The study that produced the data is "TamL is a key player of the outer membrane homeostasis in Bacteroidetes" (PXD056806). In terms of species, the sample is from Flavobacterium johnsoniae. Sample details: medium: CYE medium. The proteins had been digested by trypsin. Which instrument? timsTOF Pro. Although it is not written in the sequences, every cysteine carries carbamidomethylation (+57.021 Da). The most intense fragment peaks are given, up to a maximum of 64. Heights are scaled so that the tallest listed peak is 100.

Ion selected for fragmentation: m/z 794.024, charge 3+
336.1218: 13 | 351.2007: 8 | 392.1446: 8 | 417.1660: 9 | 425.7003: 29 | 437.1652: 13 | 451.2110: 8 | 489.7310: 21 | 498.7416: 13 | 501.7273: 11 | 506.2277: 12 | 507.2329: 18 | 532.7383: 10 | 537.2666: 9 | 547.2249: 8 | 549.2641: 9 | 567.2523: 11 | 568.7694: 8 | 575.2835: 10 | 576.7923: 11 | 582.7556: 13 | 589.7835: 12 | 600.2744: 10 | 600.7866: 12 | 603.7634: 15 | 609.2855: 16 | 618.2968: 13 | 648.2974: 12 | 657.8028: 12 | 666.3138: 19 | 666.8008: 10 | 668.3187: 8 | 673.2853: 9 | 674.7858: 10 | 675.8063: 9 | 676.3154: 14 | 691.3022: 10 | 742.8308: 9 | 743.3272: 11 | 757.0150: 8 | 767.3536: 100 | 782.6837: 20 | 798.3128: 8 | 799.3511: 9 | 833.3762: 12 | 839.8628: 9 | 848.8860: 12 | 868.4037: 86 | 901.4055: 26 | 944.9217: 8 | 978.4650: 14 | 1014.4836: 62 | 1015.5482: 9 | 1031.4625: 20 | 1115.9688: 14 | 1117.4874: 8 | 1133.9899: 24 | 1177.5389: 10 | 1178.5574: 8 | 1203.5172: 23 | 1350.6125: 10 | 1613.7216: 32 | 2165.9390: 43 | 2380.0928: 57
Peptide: ITTFDHADIYGDYTTEADFGK
P(correct): 99%
Theoretical neutral mass: 2379.0543 Da | Matched intensity: 56% | Neutral mass: 2379.050 Da
Annotated peaks: y3 at 351.20, y5 at 537.27, y6 at 666.31, y7 at 767.35, y8 at 868.40, y9 at 1031.46, y11 at 1203.52, y15++ at 833.38, y19 at 2165.94, y20++ at 1133.99, b8 at 901.41, b8++ at 451.21, b9 at 1014.48, b10 at 1177.54, b14 at 1613.72, b20++ at 1117.49, y6-H2O at 648.30, y8-H2O++ at 425.70, y9-H2O++ at 507.23, y12-H2O++ at 674.79, b9-H2O++ at 498.74, b15-H2O++ at 848.89, internal YGD at 336.12, internal GDYT at 437.17